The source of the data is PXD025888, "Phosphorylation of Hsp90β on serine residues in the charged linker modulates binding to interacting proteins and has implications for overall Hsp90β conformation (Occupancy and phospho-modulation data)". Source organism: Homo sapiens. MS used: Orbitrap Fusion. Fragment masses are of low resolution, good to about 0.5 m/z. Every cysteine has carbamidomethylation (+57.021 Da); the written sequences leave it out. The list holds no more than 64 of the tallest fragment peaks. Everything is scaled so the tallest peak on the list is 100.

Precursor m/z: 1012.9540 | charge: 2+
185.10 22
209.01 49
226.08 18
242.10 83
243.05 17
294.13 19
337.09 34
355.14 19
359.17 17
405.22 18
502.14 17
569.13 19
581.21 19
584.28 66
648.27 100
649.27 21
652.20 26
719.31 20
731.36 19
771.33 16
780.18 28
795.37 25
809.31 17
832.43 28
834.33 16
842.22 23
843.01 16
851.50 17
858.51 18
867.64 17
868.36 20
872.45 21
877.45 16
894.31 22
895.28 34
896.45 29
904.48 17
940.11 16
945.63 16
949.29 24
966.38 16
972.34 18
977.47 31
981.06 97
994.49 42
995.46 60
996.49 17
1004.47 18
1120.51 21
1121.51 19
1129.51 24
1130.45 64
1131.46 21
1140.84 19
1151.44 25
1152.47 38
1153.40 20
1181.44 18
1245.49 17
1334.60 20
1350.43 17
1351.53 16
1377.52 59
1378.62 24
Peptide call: AHQEDAKDAYTFPQEM[+15.9949]K
Assignment confidence: 0.99
Other contenders: -
Modified residues: oxidation on M16; Calculated monoisotopic mass: 2023.8946 Da; Order not shown by the fragments: E4-D5, P13-E15, M16-K17
Peak assignments:
b2	209.01
y2	294.13
b3	337.09
b5	581.21
y5	648.27
y5 iso1	649.27
b6	652.20
b7 or y13^2	780.18
y6	795.37
b8	895.28
b9-NH3	949.29
b9	966.38
y16^2	977.47
b10	1129.51
y9	1130.45
y9 iso1	1131.46
y10	1245.49
b12	1377.52
b12 iso1	1378.62